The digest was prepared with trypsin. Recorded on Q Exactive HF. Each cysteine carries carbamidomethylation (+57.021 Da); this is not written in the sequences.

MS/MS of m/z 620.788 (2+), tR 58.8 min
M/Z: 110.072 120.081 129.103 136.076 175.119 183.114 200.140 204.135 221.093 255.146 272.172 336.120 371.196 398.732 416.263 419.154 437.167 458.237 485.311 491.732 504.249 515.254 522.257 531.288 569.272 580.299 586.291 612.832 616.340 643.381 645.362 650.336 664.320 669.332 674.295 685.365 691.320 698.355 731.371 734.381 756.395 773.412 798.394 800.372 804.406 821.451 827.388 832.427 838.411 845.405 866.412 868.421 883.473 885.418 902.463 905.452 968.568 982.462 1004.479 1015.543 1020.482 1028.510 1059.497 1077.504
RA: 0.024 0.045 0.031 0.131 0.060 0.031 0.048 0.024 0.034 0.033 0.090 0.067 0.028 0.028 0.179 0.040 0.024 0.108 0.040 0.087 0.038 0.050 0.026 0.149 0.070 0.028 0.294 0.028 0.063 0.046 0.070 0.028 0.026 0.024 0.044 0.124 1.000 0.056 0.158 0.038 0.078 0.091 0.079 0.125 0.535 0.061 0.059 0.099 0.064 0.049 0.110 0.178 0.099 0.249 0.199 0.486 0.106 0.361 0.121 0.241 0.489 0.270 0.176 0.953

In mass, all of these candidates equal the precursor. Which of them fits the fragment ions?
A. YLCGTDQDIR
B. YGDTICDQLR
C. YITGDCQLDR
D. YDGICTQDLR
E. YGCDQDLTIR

B - YGDTICDQLR. Matching the b and y ions to the spectrum gives 3 for A, 11 for B, 4 for C, 5 for D and 4 for E.

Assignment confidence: 99%
Labelled peaks: immonium Y (136.076) | y1+ (175.119) | b2+ (221.093) | b3+ (336.120) | y3+ (416.263) | b4-H2O+ (419.154) | b4+ (437.167) | y4+ (531.288) | y5-NH3+ (674.295) | y5+ (691.320) | y6+ (804.406) | y7+ (905.452) | y8+ (1020.482) | y9-H2O+ (1059.497) | y9+ (1077.504)